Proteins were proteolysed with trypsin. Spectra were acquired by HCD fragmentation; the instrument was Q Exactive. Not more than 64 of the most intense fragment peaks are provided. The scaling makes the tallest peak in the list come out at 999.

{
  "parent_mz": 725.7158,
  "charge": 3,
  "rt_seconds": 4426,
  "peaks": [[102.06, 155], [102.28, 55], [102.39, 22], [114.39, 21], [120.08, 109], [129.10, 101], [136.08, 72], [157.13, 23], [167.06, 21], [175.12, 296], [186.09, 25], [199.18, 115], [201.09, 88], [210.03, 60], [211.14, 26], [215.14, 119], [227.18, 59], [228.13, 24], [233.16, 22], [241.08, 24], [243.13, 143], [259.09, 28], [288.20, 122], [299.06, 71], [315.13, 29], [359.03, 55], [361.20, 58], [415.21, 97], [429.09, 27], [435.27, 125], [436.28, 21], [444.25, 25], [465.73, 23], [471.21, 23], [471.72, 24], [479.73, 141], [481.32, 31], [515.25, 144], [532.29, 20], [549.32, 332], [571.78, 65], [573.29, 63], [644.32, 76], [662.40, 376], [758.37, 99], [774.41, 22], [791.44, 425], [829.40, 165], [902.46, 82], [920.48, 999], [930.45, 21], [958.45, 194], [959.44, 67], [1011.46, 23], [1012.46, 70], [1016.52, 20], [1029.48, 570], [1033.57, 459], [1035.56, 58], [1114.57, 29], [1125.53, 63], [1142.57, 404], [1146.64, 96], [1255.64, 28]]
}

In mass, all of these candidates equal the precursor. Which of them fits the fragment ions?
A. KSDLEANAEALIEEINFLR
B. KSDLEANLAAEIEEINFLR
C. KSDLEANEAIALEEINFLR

KSDLEANAEALIEEINFLR, choice A.

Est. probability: 0.99
Explained peaks: y1 +R 175.12, y2 +L 288.20, y3 +F 435.27, y4 +N 549.32, y5 +I 662.40, y6 +E 791.44, y7 +E 920.48, y8 +I 1033.57, y9 +L 1146.64, b4 444.25, b5 +E 573.29, b6 +A 644.32, b7 +N 758.37, b8 +A 829.40, b8++ 415.21, b9 +E 958.45, b9++ 479.73, b10 +A 1029.48, b10++ 515.25, b11 +L 1142.57, b11++ 571.78, b12 +I 1255.64, y4-NH3 532.29, y6-NH3 774.41, y7-H2O 902.46, b9-NH3++ 471.21, b10-NH3 1012.46, b11-NH3 1125.53, a9 930.45, a11 1114.57, internal AN 186.09, internal LI-CO 199.18, internal EA 201.09, internal LE-CO 215.14, internal LI 227.18, internal IN 228.13, internal EE-H2O 241.08, internal LE 243.13, internal EE 259.09, internal EAN 315.13, immonium E 102.06, immonium F 120.08